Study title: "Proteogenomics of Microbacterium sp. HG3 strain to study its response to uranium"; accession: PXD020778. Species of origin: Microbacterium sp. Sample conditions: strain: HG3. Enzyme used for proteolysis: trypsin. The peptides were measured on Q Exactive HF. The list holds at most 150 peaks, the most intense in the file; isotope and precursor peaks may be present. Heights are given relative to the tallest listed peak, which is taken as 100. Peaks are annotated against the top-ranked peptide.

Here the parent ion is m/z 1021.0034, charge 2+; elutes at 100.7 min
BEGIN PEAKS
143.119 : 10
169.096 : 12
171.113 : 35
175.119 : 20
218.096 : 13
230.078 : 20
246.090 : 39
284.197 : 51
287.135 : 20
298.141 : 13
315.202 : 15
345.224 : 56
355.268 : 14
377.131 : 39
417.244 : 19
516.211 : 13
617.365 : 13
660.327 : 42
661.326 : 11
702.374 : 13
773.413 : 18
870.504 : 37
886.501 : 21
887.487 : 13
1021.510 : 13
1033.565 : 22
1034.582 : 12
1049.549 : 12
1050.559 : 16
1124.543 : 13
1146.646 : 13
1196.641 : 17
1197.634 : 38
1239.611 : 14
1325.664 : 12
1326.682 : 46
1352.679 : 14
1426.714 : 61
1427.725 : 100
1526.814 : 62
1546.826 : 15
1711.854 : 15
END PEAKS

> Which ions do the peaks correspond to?
* 175.119 = y1 +R
* 345.224 = y3 +GL
* 660.327 = y6 +AED
* 773.413 = y7 +L
* 886.501 = y8 +L
* 1049.549 = y9 +Y
* 1196.641 = y10 +F
* 1325.664 = y11 +E
* 1426.714 = y12 +T
* 230.078 = b2 +ND
* 516.211 = b5 +TGQ
* 287.135 = int(TGQ)
* 661.326 = y6 13C
* 1427.725 = y12 13C

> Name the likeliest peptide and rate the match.
NDTGQVTEFYLLAEDGLR, 90%

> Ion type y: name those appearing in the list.
y1, y3, y6, y7, y8, y9, y10, y11 and y12.

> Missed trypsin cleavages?
Zero missed sites.

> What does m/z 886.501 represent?
Identity of m/z 886.501: y8 - the last 8 residues (LLAEDGLR), charge 1+.

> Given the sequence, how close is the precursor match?
The calculated value is m/z 1020.9973, and the resulting error is +6.0 ppm.